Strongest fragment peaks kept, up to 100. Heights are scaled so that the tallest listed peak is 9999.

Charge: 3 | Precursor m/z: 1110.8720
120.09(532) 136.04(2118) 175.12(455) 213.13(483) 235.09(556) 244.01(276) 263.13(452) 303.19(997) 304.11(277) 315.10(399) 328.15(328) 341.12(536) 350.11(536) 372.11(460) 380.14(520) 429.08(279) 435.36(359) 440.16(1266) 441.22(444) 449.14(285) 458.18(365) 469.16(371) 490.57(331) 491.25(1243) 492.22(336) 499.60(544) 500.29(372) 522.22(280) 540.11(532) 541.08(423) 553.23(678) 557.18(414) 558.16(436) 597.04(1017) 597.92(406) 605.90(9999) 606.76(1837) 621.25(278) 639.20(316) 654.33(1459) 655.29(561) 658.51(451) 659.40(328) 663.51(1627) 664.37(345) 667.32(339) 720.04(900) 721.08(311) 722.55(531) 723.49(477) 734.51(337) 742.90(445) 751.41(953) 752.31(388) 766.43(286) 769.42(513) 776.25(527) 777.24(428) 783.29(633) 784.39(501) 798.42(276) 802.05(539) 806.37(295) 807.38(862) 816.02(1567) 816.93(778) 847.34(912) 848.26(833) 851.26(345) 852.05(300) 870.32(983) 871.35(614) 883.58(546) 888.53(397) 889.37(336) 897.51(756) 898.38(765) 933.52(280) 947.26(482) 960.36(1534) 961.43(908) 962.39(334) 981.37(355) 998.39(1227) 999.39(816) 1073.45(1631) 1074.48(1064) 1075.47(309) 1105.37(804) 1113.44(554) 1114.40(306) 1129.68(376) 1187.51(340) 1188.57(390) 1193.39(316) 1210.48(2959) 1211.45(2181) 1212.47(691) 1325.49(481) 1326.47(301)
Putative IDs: {"YSFAAVHAIINEQGEYVLDPDQSETLHQR": "almost certain, 99%"}
Chemical formula: C147H220N40O49; Precursor error: -0.3 ppm; Matched intensity: 59%; Bonds covered: 22 of 28; Source protein: GM01970p (Rrp46, Q95TW1); Position in protein: 136-164; Neutral mass: 3329.594 Da; Stretches of unproven order: Y1-A4, E12-G14, Y16-V17
Peak labels: 605.90: y(10)++, 1210.48: y(10), 1211.45: y(10) isotope, 136.04: Imm-Y, 1073.45: b(10), 663.51: y(11)++, 816.02: b(15)++, 960.36: b(9), 654.33: y(5), 440.16: y(3), 998.39: y(8), 1074.48: b(10) isotope, 303.19: y(2), 870.32: y(7), 751.41: b(14)++, 847.34: b(8), 961.43: b(9) isotope, 720.04: y(12)++, 807.38: b(15)-NH3++ or b(15)-H2O++, 999.39: y(8) isotope, 553.23: y(4), 783.29: y(6), 871.35: y(7) isotope, 655.29: y(5) isotope, 1113.44: y(9), 540.11: b(5), 776.25: b(7), 1325.49: y(11), 175.12: y(1), 441.22: y(3) isotope, 469.16: b(4), 981.37: y(8)-NH3, 1187.51: b(11), 639.20: b(6), 1114.40: y(9) isotope, 1326.47: y(11) isotope, 621.25: b(6)-H2O

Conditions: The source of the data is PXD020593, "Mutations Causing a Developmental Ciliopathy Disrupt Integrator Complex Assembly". Species in the dataset: Drosophila melanogaster and Homo sapiens. Conditions of this sample: strain: S2. Protein digestion was performed with trypsin. Spectra were acquired on Orbitrap Fusion. Fragments were measured at unit resolution, so match them within 0.5 m/z.